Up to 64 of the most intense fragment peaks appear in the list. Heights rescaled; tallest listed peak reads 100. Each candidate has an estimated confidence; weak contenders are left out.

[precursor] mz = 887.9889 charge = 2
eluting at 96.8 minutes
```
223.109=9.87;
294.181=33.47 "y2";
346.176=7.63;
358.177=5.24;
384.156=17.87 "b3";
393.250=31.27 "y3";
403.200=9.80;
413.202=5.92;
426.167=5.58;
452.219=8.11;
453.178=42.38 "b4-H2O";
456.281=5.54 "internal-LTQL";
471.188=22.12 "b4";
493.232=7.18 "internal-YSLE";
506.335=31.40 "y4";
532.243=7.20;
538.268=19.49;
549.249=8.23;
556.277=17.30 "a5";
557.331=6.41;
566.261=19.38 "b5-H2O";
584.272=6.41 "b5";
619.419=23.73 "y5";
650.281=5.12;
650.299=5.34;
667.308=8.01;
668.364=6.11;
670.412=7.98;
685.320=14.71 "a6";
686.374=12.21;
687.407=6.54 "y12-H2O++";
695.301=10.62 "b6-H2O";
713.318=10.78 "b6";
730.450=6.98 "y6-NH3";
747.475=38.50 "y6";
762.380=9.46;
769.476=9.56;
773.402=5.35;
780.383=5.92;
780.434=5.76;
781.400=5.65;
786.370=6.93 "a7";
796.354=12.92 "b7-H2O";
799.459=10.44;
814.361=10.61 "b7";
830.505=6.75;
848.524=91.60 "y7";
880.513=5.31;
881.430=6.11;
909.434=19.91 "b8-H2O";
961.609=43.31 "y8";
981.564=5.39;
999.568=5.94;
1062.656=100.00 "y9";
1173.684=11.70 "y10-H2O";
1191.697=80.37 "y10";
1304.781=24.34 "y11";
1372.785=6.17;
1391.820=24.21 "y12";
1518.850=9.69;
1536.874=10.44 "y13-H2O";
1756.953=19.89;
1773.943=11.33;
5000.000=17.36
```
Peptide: GYYSLETLTQLLVFK
Certainty: almost certain
Other candidates: none in contention
Elemental formula: C85H131N17O24; Calculated monoisotopic mass: 1773.9553 Da; Bond coverage: 11 of 14; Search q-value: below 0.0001; Precursor neutral mass: 1773.963 Da

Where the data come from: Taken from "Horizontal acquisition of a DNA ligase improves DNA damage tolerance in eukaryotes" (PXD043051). The sample comes from Adineta vaga. Sample conditions: material: whole animal soluble protein extract. Protein cleavage by trypsin. Instrument = timsTOF Pro.